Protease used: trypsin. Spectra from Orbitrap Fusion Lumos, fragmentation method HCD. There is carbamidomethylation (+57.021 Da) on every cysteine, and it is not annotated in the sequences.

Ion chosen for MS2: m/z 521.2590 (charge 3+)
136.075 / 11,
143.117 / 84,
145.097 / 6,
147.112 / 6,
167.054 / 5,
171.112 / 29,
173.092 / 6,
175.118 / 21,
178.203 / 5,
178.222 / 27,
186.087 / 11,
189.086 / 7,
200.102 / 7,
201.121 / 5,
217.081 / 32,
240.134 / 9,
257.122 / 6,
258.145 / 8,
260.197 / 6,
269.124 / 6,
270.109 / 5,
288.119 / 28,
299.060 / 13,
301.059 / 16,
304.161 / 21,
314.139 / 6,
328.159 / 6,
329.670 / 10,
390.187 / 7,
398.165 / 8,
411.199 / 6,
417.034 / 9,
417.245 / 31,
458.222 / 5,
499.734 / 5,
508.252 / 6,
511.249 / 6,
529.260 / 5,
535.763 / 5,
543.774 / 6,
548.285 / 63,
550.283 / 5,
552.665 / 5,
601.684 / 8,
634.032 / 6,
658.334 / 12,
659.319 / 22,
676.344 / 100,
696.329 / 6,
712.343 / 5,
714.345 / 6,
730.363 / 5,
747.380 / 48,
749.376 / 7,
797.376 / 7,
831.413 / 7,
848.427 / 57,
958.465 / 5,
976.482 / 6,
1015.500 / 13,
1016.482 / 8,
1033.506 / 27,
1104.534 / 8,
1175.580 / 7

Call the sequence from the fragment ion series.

The 3+ precursor ion, m/z 521.2590, has neutral mass 1560.755 Da.

Reading the y ions from the C-terminus, with water plus a proton (19.018) as the start:
y1 175.118: +156.100 = R
y2 304.161: +129.043 = E
y3 417.245: +113.084 = L/I
y4 548.285: +131.040 = M
y5 676.344: +128.059 = Q
y6 747.380: +71.036 = A
y7 848.427: +101.047 = T
y8 976.482: +128.055 = Q
y9 1033.506: +57.024 = G
y10 1104.534: +71.028 = A
y11 1175.580: +71.046 = A
Taking the last y ion from MH+ leaves 386.18 = residues left unassigned

b series, reading in from the N-terminus, initial value a proton (1.007):
b2 171.112: +170.105 = a gap that could be A + V, or G + L/I
b3 258.145: +87.033 = S
b5 458.222: +200.077 = a gap that could be A + E
b6 529.260: +71.038 = A
b8 714.345: +185.085 = a gap that could be A + N, or G + Q

Given the precursor mass, the b ion at 258.145 and the y ion at 1175.580 break bonds that are 129.04 apart: E

Partial sequence: <gap 170.105>SEAAGQTAQMLER. L is written for L/I.

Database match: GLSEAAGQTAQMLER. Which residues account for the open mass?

GL weighs 170.106, for the gap of 170.105.
Its calculated mass is 1560.757 Da, and the precursor gives 1560.755.

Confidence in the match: very high, 99%
Matched peaks: 175.118 [y1]; 304.161 [y2]; 417.245 [y3]; 548.285 [y4]; 676.344 [y5]; 747.380 [y6]; 848.427 [y7]; 976.482 [y8]; 1033.506 [y9]; 1104.534 [y10]; 1175.580 [y11]; 696.329 [y13^2+]; 171.112 [b2]; 258.145 [b3]; 458.222 [b5]; 529.260 [b6]; 714.345 [b8]; 658.334 [y5-H2O]; 659.319 [y5-NH3]; 329.670 [y5-H2O^2+]; 958.465 [y8-H2O]; 1015.500 [y9-H2O]; 1016.482 [y9-NH3]; 508.252 [y9-H2O^2+]; 543.774 [y10-H2O^2+]; 240.134 [b3-H2O]; 511.249 [b6-H2O]; 797.376 [b9-H2O]; 143.117 [a2]; 145.097 [internal-TA-CO]; 173.092 [internal-TA]; 186.087 [internal-GQ]; 189.086 [internal-SE-CO]; 200.102 [internal-AQ]; 201.121 [internal-LS]; 217.081 [internal-SE]; 257.122 [internal-AGQ]; 270.109 [internal-SEA-H2O]; 288.119 [internal-SEA]; 328.159 [internal-AAGQ]